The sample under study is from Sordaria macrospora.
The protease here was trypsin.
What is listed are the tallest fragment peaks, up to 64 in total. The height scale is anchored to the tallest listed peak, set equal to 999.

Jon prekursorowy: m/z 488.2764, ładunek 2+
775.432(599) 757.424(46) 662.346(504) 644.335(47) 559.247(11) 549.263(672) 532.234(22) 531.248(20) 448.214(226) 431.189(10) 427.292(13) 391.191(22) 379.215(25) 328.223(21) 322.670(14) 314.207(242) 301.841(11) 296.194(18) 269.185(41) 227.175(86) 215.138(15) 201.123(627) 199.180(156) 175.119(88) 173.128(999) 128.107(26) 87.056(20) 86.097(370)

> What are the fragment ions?
ion	m/z
immonium L/I	86.097
a2	173.128
y1	175.119
internal IL-CO	199.180
b2	201.123
internal LT	215.138
internal IL	227.175
b3-H2O	296.194
b3	314.207
y6-H2O++	322.670
internal LLT	328.223
y7-H2O++	379.215
y3	391.191
b4	427.292
y4-NH3	431.189
y4	448.214
y5-H2O	531.248
y5-NH3	532.234
y5	549.263
y6-H2O	644.335
y6	662.346
y7-H2O	757.424
y7	775.432

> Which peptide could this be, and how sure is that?
SILLTGSER
Assignment confidence: 99%